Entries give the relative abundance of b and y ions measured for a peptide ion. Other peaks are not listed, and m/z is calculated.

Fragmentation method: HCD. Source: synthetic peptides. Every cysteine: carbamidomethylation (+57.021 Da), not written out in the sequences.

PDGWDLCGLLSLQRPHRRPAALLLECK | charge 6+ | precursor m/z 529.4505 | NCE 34
147.113 : 26 [y1]; 213.087 : 18 [b2]; 270.108 : 18 [b3]; 307.143 : 46 [y2];
423.741 : 3 [y7++]; 436.186 : 5 [y3]; 456.188 : 11 [b4]; 507.786 : 5 [y9++];
549.270 : 4 [y4]; 571.215 : 100 [b5]; 653.379 : 5 [y16+++]; 682.390 : 30 [y17+++];
684.299 : 10 [b6]; 720.085 : 23 [y18+++]; 757.779 : 8 [y19+++]; 776.786 : 9 [y20+++]

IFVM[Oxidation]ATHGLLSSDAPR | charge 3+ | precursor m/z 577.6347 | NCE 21
175.119 : 2 [y1]; 261.160 : 28 [b2]; 272.172 : 2 [y2]; 273.138 : 1 [y5++];
316.654 : 5 [y6++]; 343.209 : 6 [y3]; 360.228 : 3 [b3]; 373.196 : 4 [y7++];
408.707 : 1 [b7++]; 437.218 : 3 [b8++]; 458.236 : 7 [y4]; 493.760 : 12 [b9++];
507.264 : 1 [b4]; 526.778 : 2 [y10++]; 545.268 : 11 [y5]; 550.302 : 13 [b10++];
578.301 : 69 [b5]; 593.818 : 5 [b11++]; 612.820 : 7 [y12++]; 632.300 : 26 [y6];
637.334 : 2 [b12++]; 679.348 : 1 [b6]; 686.338 : 24 [y13++]; 694.848 : 3 [b13++];
730.366 : 1 [b14++]; 735.872 : 100 [y14++]; 745.384 : 10 [y7]; 778.893 : 1 [b15++];
809.406 : 31 [y15++]; 816.407 : 1 [b7]; 858.468 : 1 [y8]; 873.429 : 1 [b8];
915.489 : 2 [y9]; 986.513 : 9 [b9]; 1052.548 : 1 [y10]; 1099.597 : 3 [b10]

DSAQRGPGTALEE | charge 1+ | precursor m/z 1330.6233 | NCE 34
402.162 : 11 [b4]; 558.263 : 100 [b5]; 615.284 : 26 [b6]; 716.346 : 27 [y7];
773.368 : 45 [y8]; 870.406 : 8 [b9]; 1183.570 : 12 [b12]; 1215.596 : 28 [y12]

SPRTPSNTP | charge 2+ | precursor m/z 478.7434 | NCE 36
116.071 : 100 [y1]; 217.118 : 16 [y2]; 341.193 : 7 [b3]; 442.241 : 14 [b4];
626.326 : 25 [b6]; 740.369 : 66 [b7]; 841.416 : 18 [b8]

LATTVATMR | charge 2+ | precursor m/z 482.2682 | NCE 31
175.119 : 6 [y1]; 185.128 : 44 [b2]; 286.176 : 8 [b3]; 289.160 : 2 [y5++];
306.159 : 4 [y2]; 339.684 : 1 [y6++]; 387.224 : 1 [b4]; 407.207 : 17 [y3];
478.244 : 78 [y4]; 577.313 : 64 [y5]; 678.360 : 51 [y6]; 779.408 : 100 [y7];
850.445 : 34 [y8]

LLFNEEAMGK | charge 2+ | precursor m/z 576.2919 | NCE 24
147.113 : 1 [y1]; 204.134 : 7 [y2]; 227.175 : 38 [b2]; 335.175 : 3 [y3];
374.244 : 4 [b3]; 406.212 : 4 [y4]; 463.208 : 17 [y8++]; 488.287 : 1 [b4];
519.750 : 7 [y9++]; 535.254 : 6 [y5]; 617.329 : 1 [b5]; 664.297 : 7 [y6];
746.372 : 1 [b6]; 778.340 : 22 [y7]; 817.409 : 1 [b7]; 925.408 : 100 [y8];
948.450 : 1 [b8]; 1038.492 : 11 [y9]

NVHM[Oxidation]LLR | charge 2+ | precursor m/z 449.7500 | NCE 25
175.119 : 7 [y1]; 214.119 : 12 [b2]; 288.203 : 3 [y2]; 306.152 : 1 [b5++];
343.194 : 100 [y5++]; 351.178 : 11 [b3]; 392.729 : 16 [y6++]; 401.287 : 7 [y3];
498.213 : 3 [b4]; 548.323 : 22 [y4]; 611.297 : 4 [b5]; 685.381 : 59 [y5];
724.381 : 3 [b6]

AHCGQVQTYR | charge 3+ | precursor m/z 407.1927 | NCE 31
175.119 : 49 [y1]; 209.103 : 44 [b2]; 338.182 : 30 [y2]; 369.134 : 24 [b3];
426.155 : 25 [b4]; 439.230 : 100 [y3]; 554.214 : 94 [b5]; 567.289 : 93 [y4];
666.357 : 26 [y5]

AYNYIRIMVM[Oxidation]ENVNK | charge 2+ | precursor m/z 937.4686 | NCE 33
147.113 : 41 [y1]; 235.108 : 12 [b2]; 261.156 : 100 [y2]; 807.394 : 19 [b13++];
894.483 : 17 [b7]; 1025.524 : 22 [b8]; 1124.592 : 80 [b9]; 1271.628 : 14 [b10]